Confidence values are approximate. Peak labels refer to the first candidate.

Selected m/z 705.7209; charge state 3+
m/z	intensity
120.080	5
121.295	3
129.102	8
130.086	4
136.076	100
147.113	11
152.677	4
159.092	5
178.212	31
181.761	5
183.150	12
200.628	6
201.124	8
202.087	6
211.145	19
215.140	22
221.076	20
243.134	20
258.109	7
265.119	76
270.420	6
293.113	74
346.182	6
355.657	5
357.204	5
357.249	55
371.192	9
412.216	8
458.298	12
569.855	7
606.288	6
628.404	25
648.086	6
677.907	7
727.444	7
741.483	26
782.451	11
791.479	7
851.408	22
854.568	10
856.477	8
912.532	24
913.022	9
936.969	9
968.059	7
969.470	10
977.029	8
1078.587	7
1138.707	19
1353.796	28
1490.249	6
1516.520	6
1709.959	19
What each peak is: 147.113 [y1], 357.249 [y3], 458.298 [y4], 628.404 [y6], 741.483 [y7], 854.568 [y8], 1138.707 [y10], 569.855 [y10++], 1353.796 [y12], 1709.959 [y15], 293.113 [b2], 129.102 [y1-H2O], 130.086 [y1-NH3], 782.451 [y14-NH3++], 265.119 [a2], 183.150 [internal PL-CO], 211.145 [internal PL], 215.140 [internal LT], 243.134 [internal EI], 258.109 [internal EQ], 371.192 [internal IEQ], 120.080 [immonium F], 136.076 [immonium Y]
Proposed peptide: YEIEQVSQHFILGLTPLK (confidence 0.99)
Modified residues: none; Molecular formula: C99H155N23O28; Calculated monoisotopic mass: 2114.1412 Da; Precursor error: -0.2 ppm; Cleavages seen: 10 of 17; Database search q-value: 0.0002; Organism: Trichoplusia ni; Order taken from the database: Y1-E2, E4-V6, S7-Q8, H9-F10, G13-L14, P16-L17

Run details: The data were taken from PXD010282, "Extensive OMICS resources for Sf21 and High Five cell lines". Species listed for the study: Spodoptera frugiperda and Trichoplusia ni. Sample conditions: strain: High Five; material: cells; extract: tryptic peptides, high pH reversed-phase prefractionated; method: MaxQuant Andromeda peak list, HCD FTMS. Peptides were produced with trypsin as the protease. The software merged each recognised isotope cluster into one peak at charge 1.